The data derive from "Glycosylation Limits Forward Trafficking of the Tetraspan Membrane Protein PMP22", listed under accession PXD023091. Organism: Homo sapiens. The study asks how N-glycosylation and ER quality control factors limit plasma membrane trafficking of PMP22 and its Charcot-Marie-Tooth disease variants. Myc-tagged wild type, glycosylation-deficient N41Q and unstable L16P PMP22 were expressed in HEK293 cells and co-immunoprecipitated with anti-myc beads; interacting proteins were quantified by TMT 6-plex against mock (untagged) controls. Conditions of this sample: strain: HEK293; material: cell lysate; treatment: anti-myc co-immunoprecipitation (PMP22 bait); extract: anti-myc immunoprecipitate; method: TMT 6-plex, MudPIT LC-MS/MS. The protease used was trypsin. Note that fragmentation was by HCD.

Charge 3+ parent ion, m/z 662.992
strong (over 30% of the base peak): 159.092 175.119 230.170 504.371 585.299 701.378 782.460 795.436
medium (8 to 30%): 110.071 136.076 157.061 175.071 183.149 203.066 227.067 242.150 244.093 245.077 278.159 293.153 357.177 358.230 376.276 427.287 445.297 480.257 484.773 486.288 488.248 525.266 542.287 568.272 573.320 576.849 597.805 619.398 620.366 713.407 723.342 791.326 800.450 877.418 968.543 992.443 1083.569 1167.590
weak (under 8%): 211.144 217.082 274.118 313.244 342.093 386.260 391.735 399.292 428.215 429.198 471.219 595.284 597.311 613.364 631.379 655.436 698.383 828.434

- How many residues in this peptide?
  It contains 15 residues.

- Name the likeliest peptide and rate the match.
  * SDEDDWSK(+229.16)PLPPSER [99%]

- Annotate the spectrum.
  175.119 y1 | 488.248 y4 | 585.299 y5 | 293.153 y5(2+) | 698.383 y6 | 795.436 y7 | 576.849 y8(2+) | 620.366 y9(2+) | 713.407 y10(2+) | 828.434 y12(2+) | 203.066 b2 | 471.219 y4-NH3 | 568.272 y5-NH3 | 175.071 a2 | 613.364 WSK(+229.16)-H2O internal | 631.379 WSK(+229.16) internal | 655.436 SK(+229.16)PL internal | 159.092 W immonium | 230.170 intact tag

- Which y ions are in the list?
  y1, y4, y5, y6, y7, y8, y9, y10 and y12.

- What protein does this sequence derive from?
  ATP-dependent RNA helicase DDX3X (DDX3X, O00571), residues 131 to 145.

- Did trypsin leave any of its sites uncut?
  Missed sites: 0.

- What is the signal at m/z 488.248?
  It is y4 at m/z 488.248: the last 4 residues (PSER), charge 1+.